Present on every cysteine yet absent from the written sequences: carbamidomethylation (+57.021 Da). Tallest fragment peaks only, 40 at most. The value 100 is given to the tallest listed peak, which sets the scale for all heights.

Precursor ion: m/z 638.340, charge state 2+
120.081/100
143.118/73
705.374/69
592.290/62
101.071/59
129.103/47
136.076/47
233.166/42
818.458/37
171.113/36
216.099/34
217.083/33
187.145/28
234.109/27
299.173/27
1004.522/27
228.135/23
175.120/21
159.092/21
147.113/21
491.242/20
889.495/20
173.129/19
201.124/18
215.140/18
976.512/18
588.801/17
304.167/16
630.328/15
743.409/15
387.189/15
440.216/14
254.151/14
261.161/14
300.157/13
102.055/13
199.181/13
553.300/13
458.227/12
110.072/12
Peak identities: y1 = 175.120 | b3-H2O = 254.151 | IDA internal = 300.157 | b4 = 387.189 | b5-H2O = 440.216 | b5 = 458.227 | y4 = 491.242 | b6-H2O = 553.300 | y5 = 592.290 | y6 = 705.374 | y7 = 818.458 | y8 = 889.495 | y9 = 1004.522
Proposed peptide: ASIDALITAMNR
Probability: 99%
Runners-up: none
Mods: none | Calculated monoisotopic mass: 1274.6653 Da | Explained intensity: 30% | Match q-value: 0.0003 | Observed mass: 1274.665 Da

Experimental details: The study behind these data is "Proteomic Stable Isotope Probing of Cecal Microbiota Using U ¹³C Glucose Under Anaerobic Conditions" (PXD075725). Sample conditions: organism: mouse cecal microbiota; treatment: 100% U-13C glucose labelling; medium: deoxygenated M9 medium with 0.3 g/L sodium thioglycolate; setting: anaerobic incubation. Digestion of the proteins employed trypsin. Instrument = Orbitrap Fusion Lumos; fragmentation = HCD.